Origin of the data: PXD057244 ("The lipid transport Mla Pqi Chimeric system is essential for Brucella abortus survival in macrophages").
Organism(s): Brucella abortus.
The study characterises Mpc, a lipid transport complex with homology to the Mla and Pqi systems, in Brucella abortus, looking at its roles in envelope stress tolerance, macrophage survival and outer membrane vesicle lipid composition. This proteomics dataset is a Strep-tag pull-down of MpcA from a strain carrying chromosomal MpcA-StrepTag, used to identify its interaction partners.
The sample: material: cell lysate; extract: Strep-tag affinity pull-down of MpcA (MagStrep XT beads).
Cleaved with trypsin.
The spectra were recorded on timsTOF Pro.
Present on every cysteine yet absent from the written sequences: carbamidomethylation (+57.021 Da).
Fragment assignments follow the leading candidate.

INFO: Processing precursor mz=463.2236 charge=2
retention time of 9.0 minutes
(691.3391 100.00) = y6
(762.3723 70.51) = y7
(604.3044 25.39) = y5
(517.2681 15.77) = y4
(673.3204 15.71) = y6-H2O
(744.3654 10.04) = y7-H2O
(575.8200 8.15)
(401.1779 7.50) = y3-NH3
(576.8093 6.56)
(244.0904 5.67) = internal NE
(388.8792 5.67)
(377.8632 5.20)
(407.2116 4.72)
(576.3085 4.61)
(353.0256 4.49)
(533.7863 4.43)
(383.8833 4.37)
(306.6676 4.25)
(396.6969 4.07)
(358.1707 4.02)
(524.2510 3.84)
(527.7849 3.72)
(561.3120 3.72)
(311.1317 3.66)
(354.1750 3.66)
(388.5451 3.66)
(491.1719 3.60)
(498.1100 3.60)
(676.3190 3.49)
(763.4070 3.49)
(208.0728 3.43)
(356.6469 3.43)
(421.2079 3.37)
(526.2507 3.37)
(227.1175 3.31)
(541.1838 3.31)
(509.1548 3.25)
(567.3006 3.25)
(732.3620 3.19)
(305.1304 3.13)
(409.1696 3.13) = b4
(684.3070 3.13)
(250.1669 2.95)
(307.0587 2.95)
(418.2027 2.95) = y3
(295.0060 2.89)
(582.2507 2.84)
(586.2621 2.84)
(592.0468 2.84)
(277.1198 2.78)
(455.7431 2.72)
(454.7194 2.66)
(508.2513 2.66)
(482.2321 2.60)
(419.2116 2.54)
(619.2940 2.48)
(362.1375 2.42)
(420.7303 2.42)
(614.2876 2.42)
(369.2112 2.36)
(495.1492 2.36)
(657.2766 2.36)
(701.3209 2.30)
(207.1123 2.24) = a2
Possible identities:
* YASSVNER (confidence 0.99)
Modifications: none; Formula: C38H60N12O15; Theoretical neutral mass: 924.4301 Da; Cleavages seen: 5 of 7; Protein: DUF2195 domain-containing protein (BruAb2_0158, Q579T2); Protein's organism: Brucella abortus; Order not shown by the fragments: N6-R8